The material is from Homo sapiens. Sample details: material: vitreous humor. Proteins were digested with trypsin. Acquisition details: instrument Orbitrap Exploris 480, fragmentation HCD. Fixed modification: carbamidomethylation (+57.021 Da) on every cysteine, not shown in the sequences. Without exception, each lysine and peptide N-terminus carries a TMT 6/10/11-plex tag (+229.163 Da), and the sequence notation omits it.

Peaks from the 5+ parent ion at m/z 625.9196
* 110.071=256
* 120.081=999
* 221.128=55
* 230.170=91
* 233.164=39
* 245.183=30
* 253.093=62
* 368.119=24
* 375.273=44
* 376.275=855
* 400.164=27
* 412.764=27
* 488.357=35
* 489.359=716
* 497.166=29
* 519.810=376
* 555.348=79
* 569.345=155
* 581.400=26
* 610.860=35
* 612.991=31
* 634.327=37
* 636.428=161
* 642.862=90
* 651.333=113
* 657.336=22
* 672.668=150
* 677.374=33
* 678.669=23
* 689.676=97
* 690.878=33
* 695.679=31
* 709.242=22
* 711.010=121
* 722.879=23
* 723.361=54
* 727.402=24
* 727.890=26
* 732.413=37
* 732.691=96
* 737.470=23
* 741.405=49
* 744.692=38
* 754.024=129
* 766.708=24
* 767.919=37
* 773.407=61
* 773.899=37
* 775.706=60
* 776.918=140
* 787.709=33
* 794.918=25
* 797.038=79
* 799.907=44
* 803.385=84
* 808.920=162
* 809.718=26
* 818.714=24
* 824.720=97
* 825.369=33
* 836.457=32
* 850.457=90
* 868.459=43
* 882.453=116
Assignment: LVRPEVDVM(+15.99)CTAFHDN(+0.98)EETFLK (85%)
Mods: oxidation on M9 and deamidation on N16 | Formula: C132[13C]8H219N31[15N]2O43S2 | Calculated monoisotopic mass: 3124.5615 Da | Explained intensity: 73% | Bonds covered: 16 of 21 | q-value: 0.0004 | Residues the ladder does not order: L1-E5, V6-D7
Annotated peaks:
* 376.275 = y1
* 489.359 = y2
* 245.183 = y2^2
* 636.428 = y3
* 737.470 = y4
* 412.764 = b5^2
* 519.810 = b7^2
* 569.345 = b8^2
* 642.862 = b9^2
* 722.879 = b10^2
* 773.407 = b11^2
* 808.920 = b12^2
* 882.453 = b13^2
* 634.327 = b14^3
* 672.668 = b15^3
* 711.010 = b16^3
* 754.024 = b17^3
* 797.038 = b18^3
* 581.400 = b3-NH3
* 799.907 = b12-H2O^2
* 253.093 = int HD
* 368.119 = int HDN(+0.98)
* 400.164 = int FHD
* 497.166 = int HDN(+0.98)E
* 110.071 = H immonium
* 120.081 = F immonium
* 230.170 = intact tag